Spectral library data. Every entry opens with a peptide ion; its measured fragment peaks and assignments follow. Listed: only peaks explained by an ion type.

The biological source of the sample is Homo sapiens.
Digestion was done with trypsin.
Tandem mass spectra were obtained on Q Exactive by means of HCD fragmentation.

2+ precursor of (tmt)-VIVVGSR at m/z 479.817
> 112.087 (302) immonium R-NH3
> 158.092 (399) y1-NH3
> 175.119 (778) y1
> 185.165 (75) int IV-CO
> 213.160 (159) int IV
> 230.170 (999) whole tag
> 245.124 (171) y2-NH3
> 301.243 (281) a1
> 302.145 (263) y3-NH3
> 319.172 (117) y3
> 329.238 (464) b1
> 401.213 (167) y4-NH3
> 418.240 (120) y4
> 442.322 (592) b2
> 470.811 (209) prec-H2O^2+
> 513.396 (77) a3
> 517.309 (169) y5
> 541.391 (791) b3
> 630.393 (483) y6
> 640.459 (237) b4
> 697.480 (258) b5
Confidence: very strong, 99%

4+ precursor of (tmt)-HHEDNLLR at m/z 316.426
> 102.055 (145) immonium E
> 110.071 (999) immonium H
> 112.087 (48) immonium R-NH3
> 158.092 (134) y1-NH3
> 175.119 (851) y1
> 184.118 (27) b1^2+
> 230.169 (240) whole tag
> 239.113 (32) int HE-CO
> 249.097 (30) int HE-H2O
> 252.647 (264) b2^2+
> 267.108 (65) int HE
> 271.176 (105) y2-NH3
> 288.202 (848) y2
> 339.233 (154) a1
> 365.676 (72) b4-H2O^2+
> 367.228 (802) b1
> 374.681 (364) b4^2+
> 401.286 (34) y3
> 422.698 (58) b5-H2O^2+
> 423.190 (49) b5-NH3^2+
> 431.703 (205) b5^2+
> 476.292 (63) a2
> 496.178 (33) int HEDN
> 504.288 (190) b2
Confidence: very strong, 99%

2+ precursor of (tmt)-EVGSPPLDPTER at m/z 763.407
> 112.087 (21) immonium R-NH3
> 158.092 (21) y1-NH3
> 171.113 (19) int PT-CO
> 175.119 (200) y1
> 181.097 (16) int PT-H2O
> 199.108 (24) int PT
> 230.169 (121) whole tag
> 231.097 (15) int TE
> 287.135 (26) y2-NH3
> 304.161 (21) y2
> 310.139 (17) int PTE-H2O
> 326.171 (31) int PLD
> 328.150 (15) int PTE
> 331.217 (83) a1
> 359.213 (207) b1
> 388.182 (26) y3-NH3
> 423.223 (151) int PPLD
> 430.286 (46) a2
> 458.281 (93) b2
> 484.251 (53) y4-H2O
> 485.233 (80) y4-NH3
> 502.261 (999) y4
> 515.303 (110) b3
> 574.340 (104) a4
> 584.324 (52) b4-H2O
> 602.335 (229) b4
> 881.527 (18) a7
> 909.526 (24) b7
> 924.478 (49) y8
> 1024.551 (172) b8
> 1068.531 (34) y10
> 1167.599 (32) y11
Confidence: very strong, 99%

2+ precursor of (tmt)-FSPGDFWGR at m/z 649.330
> 112.087 (139) immonium R-NH3
> 120.081 (537) immonium F
> 158.092 (145) y1-NH3
> 159.091 (413) immonium W
> 175.118 (503) y1
> 230.169 (999) whole tag
> 270.107 (106) int PGD
> 349.243 (202) a1
> 377.238 (279) b1
> 436.275 (73) a2
> 464.270 (195) b2
> 565.286 (516) y4
> 733.371 (492) b5
> 834.383 (146) y7
> 880.438 (123) b6
> 921.412 (117) y8
Confidence: very strong, 99%

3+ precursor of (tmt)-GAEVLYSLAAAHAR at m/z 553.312
> 102.055 (94) immonium E
> 110.071 (572) immonium H
> 136.075 (999) immonium Y
> 173.128 (108) int SL-CO
> 175.118 (215) y1
> 201.123 (96) int SL
> 209.103 (85) int AH
> 230.169 (379) whole tag
> 246.155 (70) y2
> 280.140 (62) int AAH
> 366.187 (83) y3-NH3
> 383.214 (77) y3
> 454.251 (147) y4
> 459.275 (85) a3
> 487.270 (647) b3
> 525.288 (279) y5
> 558.344 (150) a4
> 586.339 (945) b4
> 596.324 (441) y6
> 699.422 (616) b5
> 709.408 (142) y7
> 796.439 (275) y8
> 862.492 (75) b6
> 931.506 (150) b7-H2O
> 949.515 (68) b7
> 959.502 (122) y9
Confidence: very strong, 99%